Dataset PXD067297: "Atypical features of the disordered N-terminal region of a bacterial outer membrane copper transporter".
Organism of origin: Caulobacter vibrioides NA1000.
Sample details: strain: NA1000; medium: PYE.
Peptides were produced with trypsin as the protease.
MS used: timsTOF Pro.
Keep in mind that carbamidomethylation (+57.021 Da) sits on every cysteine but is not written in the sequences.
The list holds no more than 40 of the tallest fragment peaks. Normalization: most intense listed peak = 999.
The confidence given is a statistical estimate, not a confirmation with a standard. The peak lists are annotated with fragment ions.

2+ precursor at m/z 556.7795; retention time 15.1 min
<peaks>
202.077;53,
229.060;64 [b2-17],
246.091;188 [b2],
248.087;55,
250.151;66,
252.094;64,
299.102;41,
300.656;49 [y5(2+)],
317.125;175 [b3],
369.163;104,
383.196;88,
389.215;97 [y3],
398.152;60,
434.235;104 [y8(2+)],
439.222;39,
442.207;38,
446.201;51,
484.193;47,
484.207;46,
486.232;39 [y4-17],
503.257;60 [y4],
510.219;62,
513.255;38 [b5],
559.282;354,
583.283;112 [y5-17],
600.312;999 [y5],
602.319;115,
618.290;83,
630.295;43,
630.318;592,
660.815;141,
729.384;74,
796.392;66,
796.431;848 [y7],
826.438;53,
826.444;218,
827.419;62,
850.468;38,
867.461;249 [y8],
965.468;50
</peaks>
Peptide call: MNAPVPNNQK [secure, 99%]
Modified residues: none
Chemical formula: C46H77N15O15S
Calculated mass: 1111.5444 Da
Precursor error: +0.0 ppm
Explained intensity: 53%
Protein: Deoxyhypusine synthase-like protein (CC_0359, Q9AB72)
Stretches of unproven order: M1-N2, P4-V5, N8-K10
Probably co-isolated: GDDPVAPTADR (2+), giving y5 559.282, y6 630.318, y7 729.384, y8 826.444